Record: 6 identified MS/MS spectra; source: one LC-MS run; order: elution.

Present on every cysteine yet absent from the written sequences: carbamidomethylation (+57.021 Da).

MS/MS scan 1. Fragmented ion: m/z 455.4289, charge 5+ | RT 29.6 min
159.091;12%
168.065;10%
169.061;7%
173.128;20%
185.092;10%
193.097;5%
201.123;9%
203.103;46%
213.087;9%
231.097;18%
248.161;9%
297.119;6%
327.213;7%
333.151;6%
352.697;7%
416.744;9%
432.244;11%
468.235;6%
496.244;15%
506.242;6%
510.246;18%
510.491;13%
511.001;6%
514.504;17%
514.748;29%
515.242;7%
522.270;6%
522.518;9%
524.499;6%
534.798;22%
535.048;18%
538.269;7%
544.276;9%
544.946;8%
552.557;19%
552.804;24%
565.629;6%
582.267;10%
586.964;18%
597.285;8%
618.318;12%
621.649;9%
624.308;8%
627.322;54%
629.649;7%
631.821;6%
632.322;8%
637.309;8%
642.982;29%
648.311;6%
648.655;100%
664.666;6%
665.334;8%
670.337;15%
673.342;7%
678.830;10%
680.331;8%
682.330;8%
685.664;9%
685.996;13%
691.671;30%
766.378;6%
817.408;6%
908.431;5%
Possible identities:
#1 VTEGQQERLERQHWTM[Oxidation]TK	99%
Assigned peaks:
159.091;12% <immonium W>
168.065;10% <?>
169.061;7% <?>
173.128;20% <a2>
185.092;10% <?>
193.097;5% <?>
201.123;9% <b2>
203.103;46% <?>
213.087;9% <?>
231.097;18% <?>
248.161;9% <y2>
297.119;6% <?>
327.213;7% <?>
333.151;6% <y5-NH3++>
352.697;7% <?>
416.744;9% <?>
432.244;11% <y4-CH4SO>
468.235;6% <?>
496.244;15% <y4>
506.242;6% <?>
510.246;18% <?>
510.491;13% <?>
511.001;6% <?>
514.504;17% <?>
514.748;29% <?>
515.242;7% <b5>
522.270;6% <?>
522.518;9% <?>
524.499;6% <?>
534.798;22% <?>
535.048;18% <?>
538.269;7% <?>
544.276;9% <y12+++>
544.946;8% <?>
552.557;19% <?>
552.804;24% <?>
565.629;6% <?>
582.267;10% <?>
586.964;18% <y13+++>
597.285;8% <?>
618.318;12% <?>
621.649;9% <?>
624.308;8% <?>
627.322;54% <?>
629.649;7% <y14+++>
631.821;6% <?>
632.322;8% <?>
637.309;8% <?>
642.982;29% <?>
648.311;6% <?>
648.655;100% <y15+++>
664.666;6% <?>
665.334;8% <?>
670.337;15% <?>
673.342;7% <y10++>
678.830;10% <?>
680.331;8% <?>
682.330;8% <y5>
685.664;9% <?>
685.996;13% <?>
691.671;30% <y16+++>
766.378;6% <?>
817.408;6% <?>
908.431;5% <?>

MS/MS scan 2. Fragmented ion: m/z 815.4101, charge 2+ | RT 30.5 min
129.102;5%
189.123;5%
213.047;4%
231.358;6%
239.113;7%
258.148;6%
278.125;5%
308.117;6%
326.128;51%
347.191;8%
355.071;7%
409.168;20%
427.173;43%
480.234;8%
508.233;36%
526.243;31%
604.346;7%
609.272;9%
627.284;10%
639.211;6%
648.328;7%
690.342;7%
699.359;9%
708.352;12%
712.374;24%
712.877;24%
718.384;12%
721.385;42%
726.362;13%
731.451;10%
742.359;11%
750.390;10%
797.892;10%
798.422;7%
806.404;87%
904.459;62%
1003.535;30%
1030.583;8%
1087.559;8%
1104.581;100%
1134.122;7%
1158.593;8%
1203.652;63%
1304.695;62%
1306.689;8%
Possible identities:
#1 MGHTVTVWNRTAEK	99%
Assigned peaks:
129.102;5% <y1-H2O>
189.123;5% <?>
213.047;4% <?>
231.358;6% <?>
239.113;7% <int(HT)>
258.148;6% <y2-H2O>
278.125;5% <?>
308.117;6% <b3-H2O>
326.128;51% <b3>
347.191;8% <y3>
355.071;7% <?>
409.168;20% <b4-H2O>
427.173;43% <b4>
480.234;8% <?>
508.233;36% <b5-H2O>
526.243;31% <b5>
604.346;7% <y5>
609.272;9% <b6-H2O>
627.284;10% <b6>
639.211;6% <?>
648.328;7% <?>
690.342;7% <?>
699.359;9% <?>
708.352;12% <b7-H2O>
712.374;24% <y12-H2O++>
712.877;24% <y12-NH3++>
718.384;12% <y6>
721.385;42% <y12++>
726.362;13% <b7>
731.451;10% <?>
742.359;11% <b13++>
750.390;10% <?>
797.892;10% <?>
798.422;7% <?>
806.404;87% <precursor-H2O++>
904.459;62% <y7>
1003.535;30% <y8>
1030.583;8% <?>
1087.559;8% <y9-NH3>
1104.581;100% <y9>
1134.122;7% <?>
1158.593;8% <?>
1203.652;63% <y10>
1304.695;62% <y11>
1306.689;8% <?>

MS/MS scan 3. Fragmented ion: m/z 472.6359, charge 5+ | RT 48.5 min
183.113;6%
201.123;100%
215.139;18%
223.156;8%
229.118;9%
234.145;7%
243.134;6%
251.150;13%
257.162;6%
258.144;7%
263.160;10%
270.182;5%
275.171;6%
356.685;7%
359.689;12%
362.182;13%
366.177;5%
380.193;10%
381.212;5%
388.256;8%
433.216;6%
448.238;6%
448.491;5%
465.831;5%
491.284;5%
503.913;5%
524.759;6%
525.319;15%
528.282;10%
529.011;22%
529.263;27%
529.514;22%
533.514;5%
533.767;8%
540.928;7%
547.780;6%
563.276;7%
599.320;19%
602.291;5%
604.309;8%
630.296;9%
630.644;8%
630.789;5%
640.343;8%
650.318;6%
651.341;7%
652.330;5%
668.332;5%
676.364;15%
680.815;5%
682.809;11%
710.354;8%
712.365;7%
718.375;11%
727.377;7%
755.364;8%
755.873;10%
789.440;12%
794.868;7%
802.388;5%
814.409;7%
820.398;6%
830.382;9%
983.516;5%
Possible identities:
#1 DIELHLESSSHQETLDHIQK	90%
Assigned peaks:
183.113;6% <?>
201.123;100% <a2>
215.139;18% <?>
223.156;8% <?>
229.118;9% <b2>
234.145;7% <?>
243.134;6% <?>
251.150;13% <?>
257.162;6% <y2-H2O>
258.144;7% <y2-NH3>
263.160;10% <y4++>
270.182;5% <?>
275.171;6% <y2>
356.685;7% <?>
359.689;12% <?>
362.182;13% <int(ELH-H2O)>
366.177;5% <int(LDH)>
380.193;10% <int(ELH)>
381.212;5% <?>
388.256;8% <y3>
433.216;6% <?>
448.238;6% <?>
448.491;5% <?>
465.831;5% <?>
491.284;5% <?>
503.913;5% <y13+++>
524.759;6% <?>
525.319;15% <y4>
528.282;10% <?>
529.011;22% <?>
529.263;27% <?>
529.514;22% <?>
533.514;5% <?>
533.767;8% <?>
540.928;7% <?>
547.780;6% <y9-NH3++>
563.276;7% <?>
599.320;19% <?>
602.291;5% <?>
604.309;8% <?>
630.296;9% <?>
630.644;8% <?>
630.789;5% <?>
640.343;8% <y5>
650.318;6% <?>
651.341;7% <?>
652.330;5% <?>
668.332;5% <y11++>
676.364;15% <?>
680.815;5% <?>
682.809;11% <?>
710.354;8% <?>
712.365;7% <?>
718.375;11% <?>
727.377;7% <?>
755.364;8% <y13++>
755.873;10% <?>
789.440;12% <?>
794.868;7% <b14-H2O++>
802.388;5% <?>
814.409;7% <?>
820.398;6% <?>
830.382;9% <?>
983.516;5% <y8>

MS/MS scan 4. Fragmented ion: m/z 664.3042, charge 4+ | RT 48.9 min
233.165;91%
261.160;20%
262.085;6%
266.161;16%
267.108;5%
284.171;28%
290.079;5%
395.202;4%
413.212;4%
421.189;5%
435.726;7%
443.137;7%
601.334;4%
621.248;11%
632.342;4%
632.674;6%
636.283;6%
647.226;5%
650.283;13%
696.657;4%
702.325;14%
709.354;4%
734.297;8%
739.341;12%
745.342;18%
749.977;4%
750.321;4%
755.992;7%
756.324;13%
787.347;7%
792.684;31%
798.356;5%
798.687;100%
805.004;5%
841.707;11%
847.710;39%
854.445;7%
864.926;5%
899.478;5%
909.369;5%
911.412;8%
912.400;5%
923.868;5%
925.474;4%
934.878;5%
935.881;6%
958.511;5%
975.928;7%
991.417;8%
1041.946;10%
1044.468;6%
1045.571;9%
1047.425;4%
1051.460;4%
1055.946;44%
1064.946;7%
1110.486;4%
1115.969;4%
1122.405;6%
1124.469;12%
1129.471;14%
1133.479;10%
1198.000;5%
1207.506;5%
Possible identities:
#1 LFCETCDRLTCRDCQLLEHK	90%
Assigned peaks:
233.165;91% <a2>
261.160;20% <b2>
262.085;6% <int(TC)>
266.161;16% <y2-H2O>
267.108;5% <int(EH)>
284.171;28% <y2>
290.079;5% <int(CE)>
395.202;4% <y3-H2O>
413.212;4% <y3>
421.189;5% <b3>
435.726;7% <?>
443.137;7% <?>
601.334;4% <?>
621.248;11% <?>
632.342;4% <?>
632.674;6% <?>
636.283;6% <?>
647.226;5% <?>
650.283;13% <?>
696.657;4% <?>
702.325;14% <y16+++>
709.354;4% <?>
734.297;8% <?>
739.341;12% <?>
745.342;18% <y17+++>
749.977;4% <?>
750.321;4% <?>
755.992;7% <?>
756.324;13% <?>
787.347;7% <?>
792.684;31% <?>
798.356;5% <?>
798.687;100% <y18+++>
805.004;5% <?>
841.707;11% <?>
847.710;39% <y19+++>
854.445;7% <?>
864.926;5% <y13++>
899.478;5% <?>
909.369;5% <?>
911.412;8% <?>
912.400;5% <?>
923.868;5% <?>
925.474;4% <?>
934.878;5% <?>
935.881;6% <b14-NH3++>
958.511;5% <?>
975.928;7% <?>
991.417;8% <?>
1041.946;10% <?>
1044.468;6% <y16-NH3++>
1045.571;9% <?>
1047.425;4% <?>
1051.460;4% <?>
1055.946;44% <b16-H2O++>
1064.946;7% <b16++>
1110.486;4% <?>
1115.969;4% <?>
1122.405;6% <?>
1124.469;12% <?>
1129.471;14% <?>
1133.479;10% <?>
1198.000;5% <?>
1207.506;5% <?>

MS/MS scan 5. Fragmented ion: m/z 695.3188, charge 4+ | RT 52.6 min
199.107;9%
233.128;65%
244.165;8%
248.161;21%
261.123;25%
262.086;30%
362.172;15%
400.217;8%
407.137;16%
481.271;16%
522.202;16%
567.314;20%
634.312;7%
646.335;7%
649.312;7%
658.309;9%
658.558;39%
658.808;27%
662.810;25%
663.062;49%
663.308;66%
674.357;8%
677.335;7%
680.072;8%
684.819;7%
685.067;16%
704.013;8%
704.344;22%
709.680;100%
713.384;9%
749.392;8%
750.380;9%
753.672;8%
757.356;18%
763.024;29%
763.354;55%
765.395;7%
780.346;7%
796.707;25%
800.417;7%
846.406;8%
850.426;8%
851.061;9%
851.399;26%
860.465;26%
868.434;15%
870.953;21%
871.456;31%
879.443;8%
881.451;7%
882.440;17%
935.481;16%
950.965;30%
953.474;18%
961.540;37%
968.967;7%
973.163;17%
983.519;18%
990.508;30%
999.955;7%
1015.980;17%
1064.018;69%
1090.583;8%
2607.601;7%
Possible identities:
#1 [Carbamyl]-SPYTCPECGAICRSVHFQTHVTK	99%
Assigned peaks:
199.107;9% <?>
233.128;65% <?>
244.165;8% <?>
248.161;21% <y2>
261.123;25% <?>
262.086;30% <?>
362.172;15% <int(PYT)>
400.217;8% <?>
407.137;16% <?>
481.271;16% <?>
522.202;16% <int(PYTC)>
567.314;20% <?>
634.312;7% <y16+++>
646.335;7% <?>
649.312;7% <?>
658.309;9% <?>
658.558;39% <?>
658.808;27% <?>
662.810;25% <y22++++>
663.062;49% <y22++++ M+1>
663.308;66% <y22++++ M+2>
674.357;8% <?>
677.335;7% <y17+++>
680.072;8% <?>
684.819;7% <?>
685.067;16% <?>
704.013;8% <?>
704.344;22% <?>
709.680;100% <y18+++>
713.384;9% <?>
749.392;8% <?>
750.380;9% <y12++>
753.672;8% <?>
757.356;18% <?>
763.024;29% <y19+++>
763.354;55% <y19+++ M+1>
765.395;7% <?>
780.346;7% <?>
796.707;25% <y20+++>
800.417;7% <?>
846.406;8% <?>
850.426;8% <?>
851.061;9% <y21+++>
851.399;26% <?>
860.465;26% <y7>
868.434;15% <?>
870.953;21% <y15++>
871.456;31% <y15++ M+1>
879.443;8% <?>
881.451;7% <?>
882.440;17% <?>
935.481;16% <?>
950.965;30% <y16++>
953.474;18% <?>
961.540;37% <?>
968.967;7% <?>
973.163;17% <?>
983.519;18% <?>
990.508;30% <?>
999.955;7% <?>
1015.980;17% <?>
1064.018;69% <y18++>
1090.583;8% <?>
2607.601;7% <?>

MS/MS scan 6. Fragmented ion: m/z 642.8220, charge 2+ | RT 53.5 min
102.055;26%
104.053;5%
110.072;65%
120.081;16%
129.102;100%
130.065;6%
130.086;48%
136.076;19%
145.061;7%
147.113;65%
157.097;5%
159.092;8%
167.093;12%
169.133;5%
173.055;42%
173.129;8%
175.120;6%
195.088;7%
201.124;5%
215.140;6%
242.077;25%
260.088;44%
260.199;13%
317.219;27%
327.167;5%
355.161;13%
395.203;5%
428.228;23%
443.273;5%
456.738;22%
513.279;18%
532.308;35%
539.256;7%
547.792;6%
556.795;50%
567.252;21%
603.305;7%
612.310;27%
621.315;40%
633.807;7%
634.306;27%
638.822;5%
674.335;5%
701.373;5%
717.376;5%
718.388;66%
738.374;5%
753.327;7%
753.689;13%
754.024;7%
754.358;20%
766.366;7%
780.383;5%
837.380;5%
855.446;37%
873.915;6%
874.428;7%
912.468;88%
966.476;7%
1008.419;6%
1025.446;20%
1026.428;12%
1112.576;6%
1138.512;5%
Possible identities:
#1 [Carbamyl]-ESLGHWSQGLK	99%
Assigned peaks:
102.055;26% <immonium E>
104.053;5% <?>
110.072;65% <immonium H>
120.081;16% <?>
129.102;100% <y1-H2O>
130.065;6% <?>
130.086;48% <y1-NH3>
136.076;19% <?>
145.061;7% <a1>
147.113;65% <y1>
157.097;5% <?>
159.092;8% <immonium W>
167.093;12% <int(GH-CO)>
169.133;5% <?>
173.055;42% <b1>
173.129;8% <int(SL-CO)>
175.120;6% <?>
195.088;7% <int(GH)>
201.124;5% <int(SL)>
215.140;6% <?>
242.077;25% <b2-H2O>
260.088;44% <b2>
260.199;13% <y2>
317.219;27% <y3>
327.167;5% <?>
355.161;13% <b3-H2O>
395.203;5% <int(SLGH)>
428.228;23% <y7++>
443.273;5% <?>
456.738;22% <y8++>
513.279;18% <y9++>
532.308;35% <y5>
539.256;7% <a5>
547.792;6% <y10-H2O++>
556.795;50% <y10++>
567.252;21% <b5>
603.305;7% <?>
612.310;27% <?>
621.315;40% <?>
633.807;7% <?>
634.306;27% <precursor-NH3++>
638.822;5% <?>
674.335;5% <?>
701.373;5% <?>
717.376;5% <?>
718.388;66% <y6>
738.374;5% <?>
753.327;7% <b6>
753.689;13% <?>
754.024;7% <?>
754.358;20% <?>
766.366;7% <?>
780.383;5% <?>
837.380;5% <?>
855.446;37% <y7>
873.915;6% <?>
874.428;7% <?>
912.468;88% <y8>
966.476;7% <?>
1008.419;6% <b9-NH3>
1025.446;20% <b9>
1026.428;12% <?>
1112.576;6% <y10>
1138.512;5% <?>

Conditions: The sample was taken from Homo sapiens. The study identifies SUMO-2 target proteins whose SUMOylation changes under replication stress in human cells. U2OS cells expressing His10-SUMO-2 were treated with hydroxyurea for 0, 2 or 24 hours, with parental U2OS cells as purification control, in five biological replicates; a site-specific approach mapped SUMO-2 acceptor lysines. Sample details: strain: U2OS; treatment: hydroxyurea; time: 2 h; extract: His10-SUMO-2 conjugate purification (denaturing). Enzyme: trypsin. Tandem mass spectra were obtained by HCD.